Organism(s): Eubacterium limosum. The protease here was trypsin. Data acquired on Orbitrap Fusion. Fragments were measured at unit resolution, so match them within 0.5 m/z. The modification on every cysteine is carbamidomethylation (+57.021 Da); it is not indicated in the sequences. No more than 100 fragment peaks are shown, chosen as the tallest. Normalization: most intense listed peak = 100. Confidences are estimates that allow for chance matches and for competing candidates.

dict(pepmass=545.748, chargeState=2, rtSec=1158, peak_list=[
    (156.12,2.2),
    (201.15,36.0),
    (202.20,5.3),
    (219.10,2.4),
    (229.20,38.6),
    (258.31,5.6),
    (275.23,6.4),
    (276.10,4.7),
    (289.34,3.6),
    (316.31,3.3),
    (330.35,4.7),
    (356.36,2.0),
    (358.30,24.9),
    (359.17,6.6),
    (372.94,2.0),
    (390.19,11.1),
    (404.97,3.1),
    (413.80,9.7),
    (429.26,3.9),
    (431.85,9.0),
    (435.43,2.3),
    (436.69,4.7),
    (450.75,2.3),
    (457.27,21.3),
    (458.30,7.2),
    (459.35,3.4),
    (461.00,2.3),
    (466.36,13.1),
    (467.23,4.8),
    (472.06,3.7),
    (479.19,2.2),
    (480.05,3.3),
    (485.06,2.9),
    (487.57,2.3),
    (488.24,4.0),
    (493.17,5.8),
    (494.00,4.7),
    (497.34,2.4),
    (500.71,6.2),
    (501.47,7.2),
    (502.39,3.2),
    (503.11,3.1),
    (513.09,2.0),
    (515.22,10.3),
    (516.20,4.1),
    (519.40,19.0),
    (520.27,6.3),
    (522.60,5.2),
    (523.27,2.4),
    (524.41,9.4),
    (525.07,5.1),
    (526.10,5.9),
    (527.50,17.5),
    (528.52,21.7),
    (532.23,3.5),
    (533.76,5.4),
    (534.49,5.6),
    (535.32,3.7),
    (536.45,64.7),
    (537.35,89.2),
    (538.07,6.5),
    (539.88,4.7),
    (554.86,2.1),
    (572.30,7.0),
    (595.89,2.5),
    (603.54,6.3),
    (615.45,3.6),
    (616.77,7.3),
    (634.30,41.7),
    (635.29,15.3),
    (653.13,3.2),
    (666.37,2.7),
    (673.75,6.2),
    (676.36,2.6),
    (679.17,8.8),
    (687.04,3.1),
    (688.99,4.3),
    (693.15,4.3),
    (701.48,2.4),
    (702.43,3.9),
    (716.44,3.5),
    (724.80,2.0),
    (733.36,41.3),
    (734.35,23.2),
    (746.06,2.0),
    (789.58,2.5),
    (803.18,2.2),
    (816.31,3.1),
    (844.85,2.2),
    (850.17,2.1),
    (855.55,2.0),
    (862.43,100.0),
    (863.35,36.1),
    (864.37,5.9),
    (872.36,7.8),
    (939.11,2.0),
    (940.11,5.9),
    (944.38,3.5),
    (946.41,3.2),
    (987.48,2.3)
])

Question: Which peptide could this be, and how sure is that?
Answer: DIEVDEDQK
Estimated confidence: near certain

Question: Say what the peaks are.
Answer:
ion	m/z
a(2)	201.15
b(2)	229.20
y(2)	275.23
b(3)	358.30
b(3) isotope	359.17
y(3)	390.19
y(7)++	431.85
b(4)	457.27
b(4) isotope	458.30
y(4)	519.40
y(4) isotope	520.27
p-H2O++	536.45
b(5)	572.30
y(5)	634.30
y(5) isotope	635.29
y(6)	733.36
y(6) isotope	734.35
b(7)	816.31
y(7)	862.43
y(7) isotope	863.35
b(8)	944.38

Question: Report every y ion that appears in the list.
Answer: y2, y3, y4, y5, y6 and y7.

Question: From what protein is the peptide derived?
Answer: Transglutaminase-like domain-containing protein (B2M23_13865, A0AAC9W3Y8), residues 121 to 129 (other genes whose proteins hold it: 2).

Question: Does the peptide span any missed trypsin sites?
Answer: No.

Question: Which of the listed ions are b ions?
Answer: b2, b3, b4, b5, b7 and b8.